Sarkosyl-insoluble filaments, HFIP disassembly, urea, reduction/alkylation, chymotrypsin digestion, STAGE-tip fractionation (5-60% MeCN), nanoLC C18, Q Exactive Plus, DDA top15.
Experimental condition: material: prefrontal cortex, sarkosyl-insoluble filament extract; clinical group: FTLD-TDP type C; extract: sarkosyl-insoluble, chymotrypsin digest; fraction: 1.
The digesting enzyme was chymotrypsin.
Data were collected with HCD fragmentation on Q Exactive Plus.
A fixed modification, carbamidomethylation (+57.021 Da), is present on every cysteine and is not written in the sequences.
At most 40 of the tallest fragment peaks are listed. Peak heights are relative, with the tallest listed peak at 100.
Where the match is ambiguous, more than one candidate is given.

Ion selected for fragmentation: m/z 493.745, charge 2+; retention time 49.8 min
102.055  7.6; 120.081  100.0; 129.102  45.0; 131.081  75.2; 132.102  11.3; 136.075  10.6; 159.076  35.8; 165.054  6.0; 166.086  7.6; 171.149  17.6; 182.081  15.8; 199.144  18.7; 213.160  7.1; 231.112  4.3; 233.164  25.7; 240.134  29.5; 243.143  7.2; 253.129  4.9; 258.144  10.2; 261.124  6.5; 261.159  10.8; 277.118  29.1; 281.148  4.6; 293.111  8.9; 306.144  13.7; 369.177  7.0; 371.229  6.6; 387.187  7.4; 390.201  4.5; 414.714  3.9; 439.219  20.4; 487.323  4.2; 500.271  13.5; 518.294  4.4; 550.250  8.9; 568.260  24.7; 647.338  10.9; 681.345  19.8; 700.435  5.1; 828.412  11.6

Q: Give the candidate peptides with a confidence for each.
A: SAFLEKEY
Confidence in the match: 99%

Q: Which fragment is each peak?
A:
120.081 → immonium F
131.081 → a2
159.076 → b2
240.134 → EK-H2O internal
233.164 → FL-CO internal
568.260 → y4
439.219 → y3
681.345 → y5
182.081 → y1
306.144 → b3
500.271 → LEKE internal
828.412 → y6
261.159 → FL internal
136.075 → immonium Y
258.144 → EK internal
550.250 → y4-H2O
293.111 → y2-H2O
102.055 → immonium E
387.187 → EKE internal
369.177 → EKE-H2O internal
371.229 → LEK internal
390.201 → FLE internal
518.294 → FLEK internal
414.714 → y6 2+